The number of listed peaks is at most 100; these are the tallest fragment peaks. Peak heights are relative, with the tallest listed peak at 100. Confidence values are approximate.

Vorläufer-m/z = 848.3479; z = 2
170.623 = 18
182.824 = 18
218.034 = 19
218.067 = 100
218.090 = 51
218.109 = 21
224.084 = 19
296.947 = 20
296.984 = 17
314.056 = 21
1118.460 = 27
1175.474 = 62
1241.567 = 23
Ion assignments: y9 (1118.460), b9 (1175.474)
Peptide matches: {"EMSETHHWHGNETT": "about even, 60%"}
Observed mass: 1694.681 Da

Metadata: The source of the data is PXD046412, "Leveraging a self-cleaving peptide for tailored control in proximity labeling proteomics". In terms of species, the sample is from Homo sapiens. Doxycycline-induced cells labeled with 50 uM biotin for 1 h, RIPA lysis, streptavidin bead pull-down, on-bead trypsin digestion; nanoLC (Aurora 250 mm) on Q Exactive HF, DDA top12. Digestion was done with trypsin. MS used: Q Exactive HF. Fragment m/z values are singly charged equivalents where a charge could be assigned, and as recorded otherwise.